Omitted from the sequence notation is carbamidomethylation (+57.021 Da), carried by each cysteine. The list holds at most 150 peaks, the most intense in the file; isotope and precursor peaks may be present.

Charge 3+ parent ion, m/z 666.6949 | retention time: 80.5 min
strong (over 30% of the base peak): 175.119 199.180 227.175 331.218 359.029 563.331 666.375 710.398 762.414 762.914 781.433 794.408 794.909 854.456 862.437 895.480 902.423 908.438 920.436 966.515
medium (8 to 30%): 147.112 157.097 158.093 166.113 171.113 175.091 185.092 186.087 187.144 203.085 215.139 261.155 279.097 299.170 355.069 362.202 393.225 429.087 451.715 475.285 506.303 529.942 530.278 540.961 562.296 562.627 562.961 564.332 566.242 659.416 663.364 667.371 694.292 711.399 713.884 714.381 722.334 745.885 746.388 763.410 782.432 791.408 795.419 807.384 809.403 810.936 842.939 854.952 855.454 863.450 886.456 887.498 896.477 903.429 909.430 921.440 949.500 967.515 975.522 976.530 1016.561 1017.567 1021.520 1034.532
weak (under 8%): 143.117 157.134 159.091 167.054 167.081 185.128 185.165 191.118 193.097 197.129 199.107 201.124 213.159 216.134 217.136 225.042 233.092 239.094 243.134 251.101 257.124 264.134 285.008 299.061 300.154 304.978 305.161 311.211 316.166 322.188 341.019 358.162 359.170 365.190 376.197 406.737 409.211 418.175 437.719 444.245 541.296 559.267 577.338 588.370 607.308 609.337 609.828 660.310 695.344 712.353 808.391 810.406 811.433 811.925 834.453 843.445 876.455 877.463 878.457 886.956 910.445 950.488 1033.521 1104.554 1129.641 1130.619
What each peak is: y1 +R at 175.119 | y2 +R at 331.218 | y2^2 at 166.113 | y10^2 at 609.337 | y13^2 +TGD at 745.885 | y14^2 +P at 794.408 | y15^2 +P at 842.939 | y15^3 at 562.296 | y16^2 +S at 886.456 | b2 +LL at 227.175 | y1-17 at 158.093 | y10-64^2 at 577.338 | y13-64^2 at 713.884 | y14-64^2 at 762.414 | y15-64^2 at 810.936 | y16-64^2 at 854.456 | a2 at 199.180 | y15^3 isotope at 562.627 | y15^3 2nd isotope at 562.961 | y13-64^2 isotope at 714.381 | y13^2 isotope at 746.388 | y14-64^2 isotope at 762.914 | y14-64^2 2nd isotope at 763.410 | y14^2 isotope at 794.909 | y15-64^2 isotope at 811.433 | y15^2 isotope at 843.445 | y16-64^2 isotope at 854.952 | y16-64^2 2nd isotope at 855.454 | y16^2 isotope at 886.956
Possible peptides:
- LLSPPTGDLLDVLAM[+15.9949]DRR | probable
Modifications: oxidation on M15
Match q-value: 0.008
Order not shown by the fragments: T6-D8, L9-D16

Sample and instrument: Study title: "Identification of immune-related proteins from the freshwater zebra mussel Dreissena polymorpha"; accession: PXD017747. Biological source: Dreissena polymorpha. Digestion enzyme: trypsin. Source instrument: Q Exactive HF.